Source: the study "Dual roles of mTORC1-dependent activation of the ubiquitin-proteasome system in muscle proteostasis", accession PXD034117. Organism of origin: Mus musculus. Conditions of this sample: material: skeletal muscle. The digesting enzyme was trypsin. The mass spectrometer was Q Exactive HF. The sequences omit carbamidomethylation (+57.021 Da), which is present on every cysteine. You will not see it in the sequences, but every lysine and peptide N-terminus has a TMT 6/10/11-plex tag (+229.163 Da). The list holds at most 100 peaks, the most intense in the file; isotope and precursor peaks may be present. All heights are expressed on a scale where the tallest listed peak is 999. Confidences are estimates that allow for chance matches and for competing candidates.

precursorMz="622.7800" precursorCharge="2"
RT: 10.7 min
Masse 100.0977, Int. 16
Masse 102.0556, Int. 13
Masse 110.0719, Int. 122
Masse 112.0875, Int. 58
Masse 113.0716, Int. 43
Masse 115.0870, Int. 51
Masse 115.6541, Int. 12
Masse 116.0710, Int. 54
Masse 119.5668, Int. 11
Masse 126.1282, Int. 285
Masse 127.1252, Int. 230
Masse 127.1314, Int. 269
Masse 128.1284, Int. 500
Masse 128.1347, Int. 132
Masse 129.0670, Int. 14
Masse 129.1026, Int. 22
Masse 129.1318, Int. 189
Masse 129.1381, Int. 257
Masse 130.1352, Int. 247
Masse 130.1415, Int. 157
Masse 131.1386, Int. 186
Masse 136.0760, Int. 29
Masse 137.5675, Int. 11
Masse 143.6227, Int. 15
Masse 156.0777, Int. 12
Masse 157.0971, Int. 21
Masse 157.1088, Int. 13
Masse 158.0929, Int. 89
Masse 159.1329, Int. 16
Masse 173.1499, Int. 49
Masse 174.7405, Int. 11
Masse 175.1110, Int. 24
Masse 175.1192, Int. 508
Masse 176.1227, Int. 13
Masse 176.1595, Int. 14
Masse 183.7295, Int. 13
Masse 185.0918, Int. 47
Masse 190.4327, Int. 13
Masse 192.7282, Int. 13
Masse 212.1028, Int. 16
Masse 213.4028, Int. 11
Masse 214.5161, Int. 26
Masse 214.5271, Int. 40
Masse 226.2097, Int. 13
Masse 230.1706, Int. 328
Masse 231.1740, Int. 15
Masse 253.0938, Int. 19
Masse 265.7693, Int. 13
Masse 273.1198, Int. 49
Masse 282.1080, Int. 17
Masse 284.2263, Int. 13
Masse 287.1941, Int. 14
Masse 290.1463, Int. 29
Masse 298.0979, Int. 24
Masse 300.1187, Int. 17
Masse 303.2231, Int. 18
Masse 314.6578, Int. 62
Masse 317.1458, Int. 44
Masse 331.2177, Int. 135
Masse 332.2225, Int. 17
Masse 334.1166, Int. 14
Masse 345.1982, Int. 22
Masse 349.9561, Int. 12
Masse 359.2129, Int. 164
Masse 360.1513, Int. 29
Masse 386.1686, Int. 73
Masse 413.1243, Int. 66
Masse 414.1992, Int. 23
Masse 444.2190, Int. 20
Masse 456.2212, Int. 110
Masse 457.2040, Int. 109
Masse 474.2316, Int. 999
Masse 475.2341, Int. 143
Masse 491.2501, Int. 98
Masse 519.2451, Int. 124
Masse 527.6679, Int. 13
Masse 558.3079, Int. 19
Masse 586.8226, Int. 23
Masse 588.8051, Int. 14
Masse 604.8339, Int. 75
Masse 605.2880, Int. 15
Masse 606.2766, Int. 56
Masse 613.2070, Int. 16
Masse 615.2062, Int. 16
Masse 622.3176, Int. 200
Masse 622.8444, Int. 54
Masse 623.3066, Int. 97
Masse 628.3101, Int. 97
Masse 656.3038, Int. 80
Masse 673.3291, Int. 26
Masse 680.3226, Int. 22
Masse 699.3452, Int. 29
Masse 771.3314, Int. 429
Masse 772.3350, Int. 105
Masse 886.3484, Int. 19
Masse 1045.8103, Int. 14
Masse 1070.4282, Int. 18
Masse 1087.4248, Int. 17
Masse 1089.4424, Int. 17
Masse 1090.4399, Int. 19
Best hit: ECHDPSDR
Chance of being right: 99%
Alternative assignments: -
Intensity explained: 81% | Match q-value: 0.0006 | Protein: Propionyl-CoA carboxylase beta chain, mitochondrial (Pccb, Q99MN9) | Residues: 292-299 | Taxon: Mus musculus | Stretches of unproven order: P5-S6
Identified fragments: y1 (175.12) | y2 (290.15) | y4 (474.23) | y7 (886.35) | b1 (359.21) | b2 (519.25) | b3 (656.30) | b4 (771.33) | b4^2 (386.17) | y1-H2O (157.11) | y1-NH3 (158.09) | y2-NH3 (273.12) | y3-NH3 (360.15) | y4-H2O (456.22) | y4-NH3 (457.20) | a1 (331.22) | a2 (491.25) | a3 (628.31) | internal-PS-CO (157.10) | internal-PS (185.09) | internal-HD (253.09) | internal-DPS-H2O (282.11) | internal-CH (298.10) | internal-DPS (300.12) | internal-CHD (413.12) | imm E (102.06) | imm H (110.07) | imm R-NH3 (112.09) | whole tag (230.17) | reporter (126.13) | reporter (127.13) | reporter (127.13) | reporter (128.13) | reporter (128.13) | reporter (129.13) | reporter (129.14) | reporter (130.14) | reporter (130.14) | reporter (131.14) | y1 isotope (176.12) | whole tag isotope (231.17) | a1 isotope (332.22) | y4 isotope (475.23) | b4 isotope (772.34)